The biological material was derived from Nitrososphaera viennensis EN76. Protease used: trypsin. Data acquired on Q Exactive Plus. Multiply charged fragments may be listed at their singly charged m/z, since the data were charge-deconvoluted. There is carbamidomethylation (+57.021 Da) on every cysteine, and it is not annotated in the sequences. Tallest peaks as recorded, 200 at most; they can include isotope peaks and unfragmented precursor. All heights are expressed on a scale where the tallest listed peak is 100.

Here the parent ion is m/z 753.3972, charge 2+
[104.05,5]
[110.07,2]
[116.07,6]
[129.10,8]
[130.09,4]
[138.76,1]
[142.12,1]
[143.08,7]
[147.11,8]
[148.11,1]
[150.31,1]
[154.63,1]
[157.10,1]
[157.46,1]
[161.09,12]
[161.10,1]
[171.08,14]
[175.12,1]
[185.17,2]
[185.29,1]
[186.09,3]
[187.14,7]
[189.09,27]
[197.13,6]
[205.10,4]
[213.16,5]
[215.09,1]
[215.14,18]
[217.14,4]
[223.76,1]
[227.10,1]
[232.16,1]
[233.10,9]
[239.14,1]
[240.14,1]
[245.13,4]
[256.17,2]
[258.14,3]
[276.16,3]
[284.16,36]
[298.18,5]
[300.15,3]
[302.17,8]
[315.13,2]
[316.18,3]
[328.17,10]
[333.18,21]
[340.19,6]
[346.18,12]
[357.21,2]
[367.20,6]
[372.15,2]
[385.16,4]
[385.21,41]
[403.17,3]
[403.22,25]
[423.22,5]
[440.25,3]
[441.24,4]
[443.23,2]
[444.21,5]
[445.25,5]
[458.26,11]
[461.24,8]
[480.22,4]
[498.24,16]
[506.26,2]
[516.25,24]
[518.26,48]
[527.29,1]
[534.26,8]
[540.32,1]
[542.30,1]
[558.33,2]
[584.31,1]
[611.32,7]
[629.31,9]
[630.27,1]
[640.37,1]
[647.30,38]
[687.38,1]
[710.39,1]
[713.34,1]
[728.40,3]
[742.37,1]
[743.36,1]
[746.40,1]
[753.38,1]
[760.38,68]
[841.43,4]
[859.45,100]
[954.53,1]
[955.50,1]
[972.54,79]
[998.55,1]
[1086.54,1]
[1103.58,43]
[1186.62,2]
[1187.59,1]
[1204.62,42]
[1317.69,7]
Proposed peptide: STLTMIVIEGQGEK
Confidence: almost certain
Elemental formula: C64H112N16O23S
Precursor error: -0.6 ppm
Backbone bonds with an ion: 12 of 13
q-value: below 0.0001
Residues the ladder does not order: S1-T2
Marked peaks:
859.45  y8
972.54  y9
760.38  y7
518.26  y5
1103.58  y10
1204.62  y11
385.21  b4-H2O
647.30  y6
284.16  b3-H2O
189.09  b2
403.22  b4
516.25  b5-H2O
333.18  y3
215.14  int TL
171.08  b2-H2O
346.18  int LTM
161.09  a2
328.17  int LTM-H2O
233.10  int TM
302.17  b3
129.10  y1-H2O
147.11  y1
461.24  y4
534.26  b5
187.14  int TL-CO
197.13  int TL-H2O
444.21  y4-NH3
445.25  int TMIV
104.05  imm M
213.16  int IV
298.18  int TLT-H2O
130.09  y1-NH3
217.14  int MI-CO
245.13  int MI
205.10  int TM-CO
186.09  int GQ
728.40  b7-H2O
300.15  int IEG
276.16  y2
258.14  y2-H2O
316.18  int TLT
443.23  y4-H2O
315.13  int EGQ
185.17  int IV-CO
372.15  int EGQG
1186.62  y11-H2O
1086.54  y10-NH3
215.09  int TM-H2O
955.50  y9-NH3
954.53  y9-H2O
742.37  y7-H2O
743.36  y7-NH3
1187.59  y11-NH3
630.27  y6-NH3
148.11  y1 isotope